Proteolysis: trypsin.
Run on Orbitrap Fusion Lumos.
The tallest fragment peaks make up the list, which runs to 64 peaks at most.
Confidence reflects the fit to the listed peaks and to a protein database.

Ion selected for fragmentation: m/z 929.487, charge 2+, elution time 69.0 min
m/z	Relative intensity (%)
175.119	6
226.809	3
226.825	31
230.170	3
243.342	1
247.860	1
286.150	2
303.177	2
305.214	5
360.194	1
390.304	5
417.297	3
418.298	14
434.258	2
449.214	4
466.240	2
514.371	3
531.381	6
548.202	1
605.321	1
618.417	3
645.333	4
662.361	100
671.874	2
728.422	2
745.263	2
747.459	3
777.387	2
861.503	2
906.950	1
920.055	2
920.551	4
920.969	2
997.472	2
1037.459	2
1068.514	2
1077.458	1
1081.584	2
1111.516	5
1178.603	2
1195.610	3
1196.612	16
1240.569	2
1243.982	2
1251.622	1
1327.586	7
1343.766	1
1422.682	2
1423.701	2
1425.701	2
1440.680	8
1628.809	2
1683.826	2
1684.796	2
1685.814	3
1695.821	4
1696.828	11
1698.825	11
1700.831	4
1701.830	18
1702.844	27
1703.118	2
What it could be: {"[TMTpro]-LLSENGYDPVYGAR": "99%"}
Modifications: a TMTpro tag on the N-terminus; Formula: C77[13C]7H129N19[15N]2O26; Monoisotopic mass: 1856.9593 Da; Explained intensity: 55%; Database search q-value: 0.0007; Precursor neutral mass: 1856.959 Da; Order not shown by the fragments: G6-Y7, P9-V10, G12-A13
Fragment matches: 662.361 y6; 1196.612 b8; 418.298 b1; 1440.680 y13; 1327.586 y12; 531.381 b2; 175.119 y1; 305.214 intact tag; 1111.516 y10; 390.304 a1; 645.333 y6-NH3; 449.214 y4-NH3; 747.459 b4; 618.417 b3; 861.503 b5; 997.472 y9; 303.177 y3; 466.240 y4; 920.969 prec-NH3(2+); 777.387 y7; 1081.584 b7; 286.150 y3-NH3; 1240.569 y11; 1178.603 b8-H2O; 360.194 int. PVY